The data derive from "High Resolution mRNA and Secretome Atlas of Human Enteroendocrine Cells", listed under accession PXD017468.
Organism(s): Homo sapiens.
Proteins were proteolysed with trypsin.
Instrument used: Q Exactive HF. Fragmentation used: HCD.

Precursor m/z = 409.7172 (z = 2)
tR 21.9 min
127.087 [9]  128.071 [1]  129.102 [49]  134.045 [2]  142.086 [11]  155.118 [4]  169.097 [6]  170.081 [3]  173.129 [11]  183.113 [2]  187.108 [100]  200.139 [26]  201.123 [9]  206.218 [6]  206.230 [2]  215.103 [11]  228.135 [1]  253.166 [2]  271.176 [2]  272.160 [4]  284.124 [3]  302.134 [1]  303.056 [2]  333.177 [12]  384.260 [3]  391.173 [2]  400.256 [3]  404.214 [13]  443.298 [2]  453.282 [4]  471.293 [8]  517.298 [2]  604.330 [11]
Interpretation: DVSLAKAD (prob. 0.99)
Mods: none
Error: +2.1 ppm
Intensity explained: 66%
Protein match: Polymeric immunoglobulin receptor (PIGR, P01833)
Position in protein: 572-579
Taxon: Homo sapiens
Specificity: one end was not made by the enzyme
Stretches of unproven order: D1-V2, K6-A7
Peaks accounted for: 134.045 (y1), 333.177 (y3), 404.214 (y4), 517.298 (y5), 604.330 (y6), 215.103 (b2), 302.134 (b3), 284.124 (b3-H2O), 187.108 (a2), 173.129 (internal SL-CO), 183.113 (internal SL-H2O), 200.139 (internal AK), 201.123 (internal SL), 271.176 (internal AKA), 272.160 (internal SLA), 384.260 (internal LAKA), 400.256 (internal SLAK)